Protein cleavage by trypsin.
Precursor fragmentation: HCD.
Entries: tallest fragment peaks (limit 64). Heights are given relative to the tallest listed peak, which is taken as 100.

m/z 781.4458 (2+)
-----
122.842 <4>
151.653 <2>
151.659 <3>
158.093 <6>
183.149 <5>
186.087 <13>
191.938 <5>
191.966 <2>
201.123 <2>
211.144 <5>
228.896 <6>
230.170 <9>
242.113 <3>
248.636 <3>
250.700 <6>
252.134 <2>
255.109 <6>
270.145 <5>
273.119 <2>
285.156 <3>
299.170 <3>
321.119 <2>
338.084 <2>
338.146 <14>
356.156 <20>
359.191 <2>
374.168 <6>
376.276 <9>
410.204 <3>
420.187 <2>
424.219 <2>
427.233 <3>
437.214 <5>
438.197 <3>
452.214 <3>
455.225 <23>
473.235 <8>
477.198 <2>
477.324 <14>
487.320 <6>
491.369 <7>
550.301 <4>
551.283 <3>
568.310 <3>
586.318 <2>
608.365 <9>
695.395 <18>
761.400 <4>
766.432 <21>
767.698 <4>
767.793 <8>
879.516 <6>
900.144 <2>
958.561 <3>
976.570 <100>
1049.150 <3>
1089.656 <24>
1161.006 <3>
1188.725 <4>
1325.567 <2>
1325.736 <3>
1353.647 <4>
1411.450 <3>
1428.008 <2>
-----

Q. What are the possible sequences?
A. NASTVLPIASMTK[TMT6plex] (99%)

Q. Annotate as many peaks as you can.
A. {"158.093": "a_2", "183.149": "int LP-28", "186.087": "b_2", "201.123": "int TV", "211.144": "int LP", "230.170": "intact tag", "255.109": "b_3-18", "273.119": "b_3", "356.156": "b_4-18", "359.191": "int ASTV", "374.168": "b_4", "376.276": "y_1", "455.225": "b_5-18", "473.235": "b_5", "477.324": "y_2", "568.310": "b_6-18", "586.318": "b_6", "608.365": "y_3", "695.395": "y_4", "766.432": "y_5", "879.516": "y_6", "958.561": "y_7-18", "976.570": "y_7", "1089.656": "y_8", "1188.725": "y_9"}

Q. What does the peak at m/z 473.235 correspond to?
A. m/z: 473.235 | Ion: b_5 | Description: the first 5 residues (NASTV), charge 1+

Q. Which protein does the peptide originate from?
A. serine-type D-Ala-D-Ala carboxypeptidase (CYJ91_05245, A0AAP8J1U1), residues 58 to 70 (shared; other genes: 2).

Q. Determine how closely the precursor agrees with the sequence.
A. Calc. m/z 781.4447, error +1.4 ppm.

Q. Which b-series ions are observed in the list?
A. b2, b3, b4, b5 and b6.